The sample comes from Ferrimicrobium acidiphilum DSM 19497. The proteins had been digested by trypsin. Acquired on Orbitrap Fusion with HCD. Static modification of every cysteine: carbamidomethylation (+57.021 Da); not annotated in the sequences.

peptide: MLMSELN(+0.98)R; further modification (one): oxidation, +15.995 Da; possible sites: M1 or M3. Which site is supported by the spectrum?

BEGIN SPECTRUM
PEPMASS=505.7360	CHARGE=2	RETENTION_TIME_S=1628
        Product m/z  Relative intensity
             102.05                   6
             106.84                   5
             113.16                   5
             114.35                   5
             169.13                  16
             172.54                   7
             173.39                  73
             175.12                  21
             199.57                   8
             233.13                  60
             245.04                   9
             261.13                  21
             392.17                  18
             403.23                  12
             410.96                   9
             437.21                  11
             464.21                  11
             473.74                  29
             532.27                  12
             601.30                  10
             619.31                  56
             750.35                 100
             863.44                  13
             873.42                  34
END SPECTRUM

So it is M1: M(+15.99)LMSELN(+0.98)R. The signal assigned to b2 at 261.13, y6 at 750.35 and y7 at 863.44 is compatible with M1 and not with M3.

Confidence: 0.98
Annotated peaks: [(175.12, "y1"), (403.23, "y3"), (532.27, "y4"), (619.31, "y5"), (750.35, "y6"), (863.44, "y7"), (261.13, "b2"), (392.17, "b3"), (601.30, "y5-18"), (233.13, "a2"), (473.74, "precursor-64^2+"), (102.05, "imm. E")]